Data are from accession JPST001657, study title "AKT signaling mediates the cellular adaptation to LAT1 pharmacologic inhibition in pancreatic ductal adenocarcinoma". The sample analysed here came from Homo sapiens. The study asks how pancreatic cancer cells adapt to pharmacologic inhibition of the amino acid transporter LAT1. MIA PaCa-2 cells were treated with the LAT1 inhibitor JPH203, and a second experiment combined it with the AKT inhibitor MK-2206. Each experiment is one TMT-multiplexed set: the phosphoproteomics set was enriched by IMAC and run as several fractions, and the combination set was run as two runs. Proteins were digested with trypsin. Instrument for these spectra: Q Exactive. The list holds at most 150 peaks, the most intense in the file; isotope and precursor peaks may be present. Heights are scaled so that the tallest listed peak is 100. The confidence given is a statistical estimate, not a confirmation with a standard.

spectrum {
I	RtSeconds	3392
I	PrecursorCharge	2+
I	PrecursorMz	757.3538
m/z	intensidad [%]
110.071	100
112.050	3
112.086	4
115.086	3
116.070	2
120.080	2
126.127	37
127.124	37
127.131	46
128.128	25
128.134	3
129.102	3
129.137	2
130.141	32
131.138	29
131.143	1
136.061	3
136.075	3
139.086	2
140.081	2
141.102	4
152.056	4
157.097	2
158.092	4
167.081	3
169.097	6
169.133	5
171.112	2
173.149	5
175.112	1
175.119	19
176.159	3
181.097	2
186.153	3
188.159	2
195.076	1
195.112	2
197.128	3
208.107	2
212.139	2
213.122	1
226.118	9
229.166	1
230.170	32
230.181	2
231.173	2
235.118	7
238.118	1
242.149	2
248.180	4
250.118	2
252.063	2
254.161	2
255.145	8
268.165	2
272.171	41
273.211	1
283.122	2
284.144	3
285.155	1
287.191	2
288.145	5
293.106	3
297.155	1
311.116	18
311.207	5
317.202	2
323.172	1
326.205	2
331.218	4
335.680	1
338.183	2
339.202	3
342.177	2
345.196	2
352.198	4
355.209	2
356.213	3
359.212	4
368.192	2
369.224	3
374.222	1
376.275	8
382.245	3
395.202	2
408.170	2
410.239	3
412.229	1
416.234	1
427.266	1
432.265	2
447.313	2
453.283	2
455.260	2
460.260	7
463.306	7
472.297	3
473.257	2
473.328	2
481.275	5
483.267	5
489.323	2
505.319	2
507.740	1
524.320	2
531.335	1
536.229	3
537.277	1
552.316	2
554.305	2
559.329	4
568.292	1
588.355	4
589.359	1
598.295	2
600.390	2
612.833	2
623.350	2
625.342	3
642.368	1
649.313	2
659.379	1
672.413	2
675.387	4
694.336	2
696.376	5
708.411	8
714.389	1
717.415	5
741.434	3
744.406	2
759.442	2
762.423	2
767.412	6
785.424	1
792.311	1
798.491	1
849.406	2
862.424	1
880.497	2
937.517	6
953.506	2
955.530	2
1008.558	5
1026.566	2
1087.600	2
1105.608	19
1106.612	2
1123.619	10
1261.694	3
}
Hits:
  (+42.01)-MHPAGLAAAAAGT(+79.97)PR (0.99)
Calculated monoisotopic mass: 1512.6908 Da
Backbone bonds with an ion: 7 of 14
Source protein: Protein YIF1B (YIF1B, Q5BJH7)
Species: Homo sapiens
Observed mass: 1512.693 Da
Interpreted peaks:
175.12 → y1
272.17 → y2
311.12 → b2
408.17 → b3
536.23 → b5
649.31 → b6
862.42 → b9
158.09 → y1-17
254.16 → y2-18
255.15 → y2-17
355.21 → y3-98
412.23 → y4-98
483.27 → y5-98
554.31 → y6-98
625.34 → y7-98
696.38 → y8-98
767.41 → y9-98
880.50 → y10-98
937.52 → y11-98
1008.56 → y12-98
1105.61 → y13-98
293.11 → b2-18
283.12 → a2
141.10 → internal PA-28
169.10 → internal PA
171.11 → internal GL
226.12 → internal PAG
235.12 → internal HP
242.15 → internal AGL
285.16 → internal AAAA
339.20 → internal PAGL
410.24 → internal PAGLA
481.28 → internal PAGLAA
110.07 → imm H
112.09 → imm R-17
126.13 → tag reporter
127.12 → tag reporter
127.13 → tag reporter
128.13 → tag reporter
128.13 → tag reporter
129.14 → tag reporter
130.14 → tag reporter
131.14 → tag reporter
131.14 → tag reporter
1106.61 → y13-98 isotope